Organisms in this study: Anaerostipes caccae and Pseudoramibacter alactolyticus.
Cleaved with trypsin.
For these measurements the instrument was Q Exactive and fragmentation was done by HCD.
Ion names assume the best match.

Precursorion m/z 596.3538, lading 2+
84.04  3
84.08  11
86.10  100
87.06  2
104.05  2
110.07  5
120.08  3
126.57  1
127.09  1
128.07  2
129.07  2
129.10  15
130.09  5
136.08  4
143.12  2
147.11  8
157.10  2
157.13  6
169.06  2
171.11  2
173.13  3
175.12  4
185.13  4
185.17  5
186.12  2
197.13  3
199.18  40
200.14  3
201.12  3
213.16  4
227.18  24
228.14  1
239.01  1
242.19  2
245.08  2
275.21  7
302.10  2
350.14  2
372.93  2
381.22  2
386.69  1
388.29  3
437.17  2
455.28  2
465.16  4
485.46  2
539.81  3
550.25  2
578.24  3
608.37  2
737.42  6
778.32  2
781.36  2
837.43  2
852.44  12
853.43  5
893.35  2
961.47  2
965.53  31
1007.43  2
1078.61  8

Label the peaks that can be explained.
84.04 imm E-H2O, 84.08 imm K-NH3, 86.10 imm L/I, 129.10 y1-H2O, 130.09 y1-NH3, 136.08 imm Y, 147.11 y1, 199.18 a2, 227.18 b2, 242.19 internal-IK, 245.08 internal-DE, 275.21 y2, 302.10 internal-DEG, 350.14 internal-EGY, 388.29 y3, 455.28 b4, 465.16 internal-DEGY, 539.81 y9++, 608.37 y5, 737.42 y6, 852.44 y7, 965.53 y8, 1078.61 y9

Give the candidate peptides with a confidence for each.
ILLDEGYIKK, 99%

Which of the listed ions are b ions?
b2 and b4.

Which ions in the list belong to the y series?
y1, y2, y3, y5, y6, y7, y8 and y9.